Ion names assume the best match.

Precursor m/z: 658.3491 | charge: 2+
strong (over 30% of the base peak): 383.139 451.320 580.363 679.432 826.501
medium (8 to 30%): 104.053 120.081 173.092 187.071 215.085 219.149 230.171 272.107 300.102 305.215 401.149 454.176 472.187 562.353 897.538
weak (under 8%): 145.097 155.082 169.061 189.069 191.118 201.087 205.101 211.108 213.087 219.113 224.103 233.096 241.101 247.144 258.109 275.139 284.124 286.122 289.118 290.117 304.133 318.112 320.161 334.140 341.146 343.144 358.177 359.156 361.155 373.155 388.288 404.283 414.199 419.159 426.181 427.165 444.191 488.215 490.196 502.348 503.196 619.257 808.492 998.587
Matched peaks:
104.05 Imm-M
120.08 Imm-F
145.10 int. TA-CO
155.08 int. TA-H2O
169.06 b2-H2O
173.09 int. TA
187.07 b2
189.07 int. GM
191.12 int. AF-CO
205.10 int. MT-CO
215.09 int. MT-H2O
219.11 int. AF
219.15 int. FV-CO
233.10 int. MT
247.14 int. FV
286.12 int. MTA-H2O
290.12 a3
300.10 b3-H2O
304.13 int. MTA
305.22 cleaved tag
318.11 b3
320.16 int. TAF
361.16 int. GMTA
401.15 b4-H2O
419.16 b4
451.32 y1
472.19 b5-H2O
490.20 b5
562.35 y2-H2O
580.36 y2
619.26 b6-H2O
679.43 y3
808.49 y4-H2O
826.50 y4
897.54 y5
998.59 y6
First choice: EGMTAFVEK[TMTpro]
Posterior probability: 99%
Runners-up: none
Mods: a TMTpro tag on K9
Molecular formula: C52[13C]7H95N11[15N]2O18S
Bonds covered: 7 of 8
Protein match: Enoyl-CoA hydratase, mitochondrial (Echs1, Q8BH95)
Protein positions: 274-282
Organism: Mus musculus
Neutral mass: 1314.684 Da

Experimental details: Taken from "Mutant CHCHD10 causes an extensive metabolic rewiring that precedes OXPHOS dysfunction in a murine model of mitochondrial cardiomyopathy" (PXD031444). The biological material was derived from Mus musculus. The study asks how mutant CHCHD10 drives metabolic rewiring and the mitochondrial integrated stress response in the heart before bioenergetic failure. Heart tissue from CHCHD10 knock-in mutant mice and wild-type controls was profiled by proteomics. Conditions of this sample: material: heart. Enzyme used for proteolysis: trypsin. MS instrument: Orbitrap Fusion Lumos | fragmentation: HCD.